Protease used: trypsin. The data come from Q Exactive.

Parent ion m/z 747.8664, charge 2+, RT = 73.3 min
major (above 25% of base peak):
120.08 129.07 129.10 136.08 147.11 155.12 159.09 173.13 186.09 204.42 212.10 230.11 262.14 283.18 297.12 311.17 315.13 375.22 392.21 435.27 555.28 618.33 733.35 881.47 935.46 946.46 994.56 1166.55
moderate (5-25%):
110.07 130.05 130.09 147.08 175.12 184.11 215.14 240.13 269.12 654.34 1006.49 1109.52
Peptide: AGTVGYNVDGWLDK - 0.99
Monoisotopic mass: 1493.7151 Da; Error: +2.1 ppm; Bond coverage: 10 of 13; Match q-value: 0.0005; Termini: one end was not made by the enzyme
Peak identities: 129.07 b2, 129.10 y1-H2O, 130.09 y1-NH3, 136.08 imm. Y, 147.11 y1, 159.09 imm. W, 212.10 b3-H2O, 230.11 b3, 262.14 y2, 311.17 b4-H2O, 375.22 y3, 618.33 y5, 733.35 y6, 946.46 y8, 1109.52 y9, 1166.55 y10